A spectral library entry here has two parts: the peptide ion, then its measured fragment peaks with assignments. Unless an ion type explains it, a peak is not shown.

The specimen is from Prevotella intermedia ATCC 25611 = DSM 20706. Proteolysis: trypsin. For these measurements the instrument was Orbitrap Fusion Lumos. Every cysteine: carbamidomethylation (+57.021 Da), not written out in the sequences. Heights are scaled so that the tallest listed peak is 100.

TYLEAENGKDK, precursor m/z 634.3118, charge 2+
(136.076,7) = immonium Y
(147.113,4) = y1
(215.140,3) = internal LE-CO
(237.123,100) = a2
(243.134,9) = internal LE
(265.118,50) = b2
(277.155,5) = internal YL
(378.203,8) = b3
(447.255,4) = y4
(502.257,14) = y9++
(561.301,9) = y5
(583.788,6) = y10++
(690.343,11) = y6
(761.380,32) = y7
(872.412,10) = y8-H2O
(890.423,41) = y8
(1003.508,64) = y9
Probability correct: 99%

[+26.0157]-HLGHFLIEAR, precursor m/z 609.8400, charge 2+
(86.096,20) = immonium L/I
(110.071,11) = immonium H
(120.081,9) = immonium F
(136.087,21) = a1
(164.082,52) = b1
(171.113,6) = internal LG
(175.119,14) = y1
(246.156,32) = y2
(249.172,18) = a2
(277.166,43) = b2
(334.188,14) = b3
(443.251,17) = y7++
(471.248,11) = b4
(488.285,9) = y4
(528.303,8) = y9++
(601.323,6) = p-NH3++
(601.371,46) = y5
(618.319,7) = b5
(731.400,8) = b6
(748.436,20) = y6
(844.479,5) = b7
(885.496,13) = y7
(942.516,100) = y8
(973.527,8) = b8
(1055.602,18) = y9
Probability correct: 90%

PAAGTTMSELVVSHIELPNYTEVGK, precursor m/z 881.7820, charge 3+
(110.071,94) = immonium H
(129.102,70) = y1-H2O
(130.086,23) = y1-NH3
(136.076,100) = immonium Y
(141.102,57) = a2
(147.113,39) = y1
(169.097,65) = b2
(204.134,39) = y2
(240.135,42) = b3
(297.156,30) = b4
(303.203,26) = y3
(812.401,20) = b16++
(907.452,82) = y8
(959.451,24) = b10
(1020.545,23) = y9
(1058.526,25) = b11
(1149.579,68) = y10
(1486.756,33) = y13
Probability correct: 99%